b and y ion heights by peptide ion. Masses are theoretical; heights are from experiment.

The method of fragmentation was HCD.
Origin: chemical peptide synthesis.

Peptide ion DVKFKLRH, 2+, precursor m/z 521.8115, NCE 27
156.077 ... 77 y(1)
215.103 ... 37 b(2)
312.178 ... 9 y(2)
343.198 ... 5 b(3)
350.716 ... 3 y(5)(2+)
414.764 ... 100 y(6)(2+)
425.262 ... 19 y(3)
444.277 ... 14 b(7)(2+)
464.298 ... 96 y(7)(2+)
490.266 ... 20 b(4)
553.357 ... 40 y(4)
618.361 ... 3 b(5)
700.425 ... 75 y(5)
731.445 ... 3 b(6)
828.520 ... 17 y(6)
887.546 ... 25 b(7)

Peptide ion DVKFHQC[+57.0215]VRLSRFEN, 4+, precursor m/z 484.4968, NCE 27
133.061 ... 9 y(1)
215.103 ... 6 b(2)
314.166 ... 6 b(5)(2+)
378.195 ... 3 b(6)(2+)
436.887 ... 5 y(10)(3+)
461.249 ... 2 y(7)(2+)
482.574 ... 9 y(11)(3+)
490.266 ... 2 b(4)
510.783 ... 3 y(8)(2+)
531.597 ... 28 y(12)(3+)
574.295 ... 100 y(13)(3+)
590.798 ... 13 y(9)(2+)
601.642 ... 4 b(14)(3+)
607.318 ... 13 y(14)(3+)
627.325 ... 4 b(5)
654.828 ... 30 y(10)(2+)
723.357 ... 9 y(11)(2+)
796.891 ... 6 y(12)(2+)

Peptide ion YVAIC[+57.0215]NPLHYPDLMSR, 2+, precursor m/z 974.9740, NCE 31
175.119 ... 67 y(1)
263.139 ... 42 b(2)
334.176 ... 93 b(3)
447.260 ... 21 b(4)
506.276 ... 64 y(4)
614.811 ... 17 y(10)(2+)
671.832 ... 23 y(11)(2+)
718.355 ... 98 y(6)
808.390 ... 39 y(13)(2+)
843.908 ... 54 y(14)(2+)
844.402 ... 41 b(14)(2+)
881.419 ... 79 y(7)
1018.477 ... 84 y(8)
1068.530 ... 23 b(9)
1131.562 ... 18 y(9)
1228.614 ... 100 y(10)
1231.593 ... 23 b(10)
1342.657 ... 45 y(11)
1502.688 ... 51 y(12)

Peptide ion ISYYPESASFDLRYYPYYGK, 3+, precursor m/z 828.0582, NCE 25
147.113 ... 1 y(1)
201.123 ... 8 b(2)
204.134 ... 2 y(2)
364.187 ... 12 b(3)
367.198 ... 3 y(3)
527.250 ... 5 b(4)
611.816 ... 4 y(9)(2+)
627.314 ... 6 y(5)
753.345 ... 1 b(6)
786.380 ... 2 y(12)(2+)
790.377 ... 2 y(6)
821.899 ... 2 y(13)(2+)
865.415 ... 6 y(14)(2+)
929.936 ... 5 y(15)(2+)
978.462 ... 100 y(16)(2+)
1059.994 ... 19 y(17)(2+)
1141.526 ... 10 y(18)(2+)
1185.042 ... 9 y(19)(2+)
1222.625 ... 2 y(9)

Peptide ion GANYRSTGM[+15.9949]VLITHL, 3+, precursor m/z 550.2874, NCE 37
129.066 ... 16 b(2)
132.102 ... 9 y(1)
243.109 ... 6 b(3)
269.161 ... 100 y(2)
370.208 ... 56 y(3)
483.293 ... 29 y(4)
562.273 ... 4 b(5)
596.377 ... 30 y(5)
649.305 ... 3 b(6)
695.445 ... 5 y(6)
807.374 ... 29 b(8)
954.410 ... 19 b(9)

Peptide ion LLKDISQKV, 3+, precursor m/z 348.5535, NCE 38
118.086 ... 18 y(1)
227.175 ... 6 b(2)
246.181 ... 100 y(2)
374.240 ... 8 y(3)
461.272 ... 31 y(4)
470.297 ... 21 b(4)
574.356 ... 5 y(5)
689.383 ... 11 y(6)

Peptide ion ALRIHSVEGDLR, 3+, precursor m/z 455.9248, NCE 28
175.119 ... 7 y(1)
185.128 ... 1 b(2)
288.203 ... 100 y(2)
295.151 ... 1 y(5)(2+)
296.190 ... 28 b(5)(2+)
339.706 ... 53 b(6)(2+)
341.230 ... 6 b(3)
344.685 ... 1 y(6)(2+)
388.201 ... 1 y(7)(2+)
389.240 ... 13 b(7)(2+)
403.230 ... 2 y(3)
453.761 ... 19 b(8)(2+)
454.314 ... 4 b(4)
456.730 ... 2 y(8)(2+)
460.251 ... 24 y(4)
482.272 ... 4 b(9)(2+)
513.272 ... 1 y(9)(2+)
539.786 ... 48 b(10)(2+)
589.294 ... 66 y(5)
591.373 ... 26 b(5)
596.328 ... 1 b(11)(2+)
647.865 ... 4 y(11)(2+)
678.405 ... 11 b(6)
688.362 ... 19 y(6)
775.394 ... 18 y(7)
777.473 ... 3 b(7)
1078.564 ... 1 b(10)

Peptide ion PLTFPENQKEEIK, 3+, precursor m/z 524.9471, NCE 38
147.113 ... 79 y(1)
211.144 ... 49 b(2)
260.197 ... 50 y(2)
312.192 ... 23 b(3)
459.260 ... 22 b(4)
509.264 ... 4 y(8)(2+)
518.282 ... 23 y(4)
557.791 ... 100 y(9)(2+)
631.325 ... 17 y(10)(2+)
646.377 ... 17 y(5)
681.849 ... 5 y(11)(2+)
774.436 ... 7 y(6)
888.479 ... 24 y(7)
1017.521 ... 16 y(8)
1114.574 ... 48 y(9)

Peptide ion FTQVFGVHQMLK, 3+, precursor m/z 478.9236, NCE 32
147.113 ... 69 y(1)
249.123 ... 42 b(2)
260.197 ... 24 y(2)
328.681 ... 28 y(5)(2+)
377.182 ... 7 b(3)
378.215 ... 9 y(6)(2+)
391.237 ... 19 y(3)
406.726 ... 34 y(7)(2+)
476.250 ... 4 b(4)
480.260 ... 85 y(8)(2+)
519.296 ... 29 y(4)
529.794 ... 32 y(9)(2+)
593.824 ... 5 y(10)(2+)
623.319 ... 3 b(5)
644.348 ... 10 y(11)(2+)
656.355 ... 74 y(5)
755.423 ... 15 y(6)
812.445 ... 78 y(7)
959.513 ... 100 y(8)
1058.582 ... 30 y(9)

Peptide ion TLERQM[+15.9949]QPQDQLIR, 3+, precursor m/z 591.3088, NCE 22
175.119 ... 8 y(1)
215.139 ... 31 b(2)
288.203 ... 5 y(2)
314.674 ... 1 b(5)(2+)
344.182 ... 3 b(3)
388.192 ... 9 b(6)(2+)
401.287 ... 4 y(3)
435.246 ... 64 y(7)(2+)
452.221 ... 44 b(7)(2+)
499.275 ... 3 y(8)(2+)
500.283 ... 3 b(4)
500.748 ... 5 b(8)(2+)
529.346 ... 11 y(4)
564.777 ... 10 b(9)(2+)
572.793 ... 3 y(9)(2+)
622.290 ... 6 b(10)(2+)
628.341 ... 5 b(5)
636.822 ... 1 y(10)(2+)
644.373 ... 26 y(5)
686.320 ... 4 b(11)(2+)
714.872 ... 12 y(11)(2+)
742.862 ... 5 b(12)(2+)
772.431 ... 10 y(6)
775.377 ... 12 b(6)
779.394 ... 100 y(12)(2+)
799.404 ... 2 b(13)(2+)
835.936 ... 5 y(13)(2+)
869.484 ... 72 y(7)
903.435 ... 34 b(7)
997.543 ... 4 y(8)

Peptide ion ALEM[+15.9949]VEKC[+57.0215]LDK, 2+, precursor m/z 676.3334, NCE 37
147.113 ... 49 y(1)
185.128 ... 100 b(2)
262.140 ... 61 y(2)
314.171 ... 40 b(3)
375.224 ... 19 y(3)
396.700 ... 3 y(6)(2+)
446.234 ... 6 y(7)(2+)
461.206 ... 16 b(4)
519.752 ... 14 y(8)(2+)
535.254 ... 69 y(4)
560.275 ... 5 b(5)
584.273 ... 13 y(9)(2+)
640.815 ... 7 y(10)(2+)
663.349 ... 54 y(5)
689.317 ... 2 b(6)
792.392 ... 58 y(6)
891.460 ... 50 y(7)
977.443 ... 4 b(8)
1038.496 ... 12 y(8)
1167.538 ... 8 y(9)
1205.554 ... 1 b(10)